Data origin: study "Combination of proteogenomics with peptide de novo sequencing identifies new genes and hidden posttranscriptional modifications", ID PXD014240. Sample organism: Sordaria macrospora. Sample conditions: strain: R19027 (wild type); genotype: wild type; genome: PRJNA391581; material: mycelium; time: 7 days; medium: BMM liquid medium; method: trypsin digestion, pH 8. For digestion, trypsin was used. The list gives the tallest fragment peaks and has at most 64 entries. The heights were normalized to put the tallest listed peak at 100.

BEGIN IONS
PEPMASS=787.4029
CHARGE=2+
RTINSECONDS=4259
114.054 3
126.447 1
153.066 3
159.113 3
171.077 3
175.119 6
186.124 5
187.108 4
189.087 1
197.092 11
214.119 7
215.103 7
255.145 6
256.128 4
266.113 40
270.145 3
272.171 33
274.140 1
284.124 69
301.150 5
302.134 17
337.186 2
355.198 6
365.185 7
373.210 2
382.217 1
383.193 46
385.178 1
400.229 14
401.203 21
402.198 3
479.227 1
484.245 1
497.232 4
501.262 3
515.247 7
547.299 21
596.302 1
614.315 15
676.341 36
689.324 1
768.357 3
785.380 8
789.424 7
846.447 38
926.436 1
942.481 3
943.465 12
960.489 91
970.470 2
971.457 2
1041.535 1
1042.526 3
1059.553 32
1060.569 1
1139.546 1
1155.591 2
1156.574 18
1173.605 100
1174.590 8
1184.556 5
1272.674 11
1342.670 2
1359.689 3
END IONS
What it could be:
* (ac)-ATSVNVNGIEFQPR: confident
Modifications: acetylation on the N-terminus; Precursor error: +1.0 ppm; Intensity explained: 88%; Backbone bonds with an ion: 13 of 13; Protein's organism: Sordaria macrospora; Precursor neutral mass: 1572.791 Da; Order not shown by the fragments: none
Matched peaks: 114.054 b1, 171.077 int(TS-H2O), 175.119 y1, 186.124 int(VN-CO), 187.108 a2, 189.087 int(TS), 197.092 b2-H2O, 214.119 int(VN), 215.103 b2, 255.145 y2-NH3, 272.171 y2, 274.140 a3, 284.124 b3-H2O, 301.150 int(SVN), 302.134 b3, 373.210 a4, 382.217 y3-H2O, 383.193 b4-H2O, 400.229 y3, 401.203 b4, 402.198 int(TSVN), 497.232 b5-H2O, 515.247 b5, 547.299 y4, 596.302 b6-H2O, 614.315 b6, 676.341 y5, 768.357 b8-NH3, 785.380 b8, 789.424 y6, 846.447 y7, 942.481 y8-H2O, 943.465 y8-NH3, 960.489 y8, 1041.535 y9-H2O, 1042.526 y9-NH3, 1059.553 y9, 1155.591 y10-H2O, 1156.574 b11-H2O, 1173.605 y10, 1272.674 y11, 1342.670 y12-NH3, 1359.689 y12